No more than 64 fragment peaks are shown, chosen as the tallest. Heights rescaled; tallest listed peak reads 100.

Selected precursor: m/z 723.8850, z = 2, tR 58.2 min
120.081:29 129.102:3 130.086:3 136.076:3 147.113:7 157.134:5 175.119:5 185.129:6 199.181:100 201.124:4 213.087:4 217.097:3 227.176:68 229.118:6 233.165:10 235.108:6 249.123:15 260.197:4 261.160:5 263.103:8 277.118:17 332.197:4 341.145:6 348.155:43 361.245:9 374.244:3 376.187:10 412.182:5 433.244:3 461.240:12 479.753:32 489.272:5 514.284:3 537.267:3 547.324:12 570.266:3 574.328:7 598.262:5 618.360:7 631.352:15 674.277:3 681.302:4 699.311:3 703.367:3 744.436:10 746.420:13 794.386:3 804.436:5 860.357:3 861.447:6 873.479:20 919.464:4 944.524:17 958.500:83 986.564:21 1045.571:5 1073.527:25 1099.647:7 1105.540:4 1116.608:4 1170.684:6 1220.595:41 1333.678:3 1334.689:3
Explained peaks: a2 at 199.181; y8 at 958.500; b2 at 227.176; y10 at 1220.595; y8 2+ at 479.753; immonium F at 120.081; y9 at 1073.527; y6 at 746.420; y4 at 547.324; internal LF-CO at 233.165; internal LFD at 376.187; y3 at 361.245; internal FD at 263.103; y1 at 147.113; y5 at 618.360; internal FD-CO at 235.108; y7 at 861.447; internal PDQ at 341.145; internal PDQA at 412.182; internal LF at 261.160; b4 at 489.272; internal PDQAW at 598.262; internal DP at 213.087; y2 at 260.197; y11 isotope at 1334.689; y9 2+ at 537.267; y11 at 1333.678; y1-H2O at 129.102; b3 at 374.244; internal PDQAWT at 699.311; y1-NH3 at 130.086
Sequence: ILFDPDQAWTLK
How sure: 0.99
Elemental formula: C69H103N15O19
Calculated monoisotopic mass: 1445.7555 Da
Precursor error: -0.0 ppm
Bond coverage: 11 of 11
Measured neutral mass: 1445.755 Da
Residues whose order the peaks leave open: none

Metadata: Organism: Synechocystis sp. PCC 6803 substr. GT-I. The study asks why oscillating transcription under day-night cycles does not translate into oscillating protein levels in cyanobacteria. Synechocystis sp. PCC 6803 was grown in a turbidostat photobioreactor under an artificial sinusoidal day-night light regime and sampled at five diurnal time points in duplicate. The runs are the shotgun proteomics layer of a transcriptome, translatome and proteome comparison. Protease: trypsin. The fragmentation method was HCD, and the measurements were made on Q Exactive HF.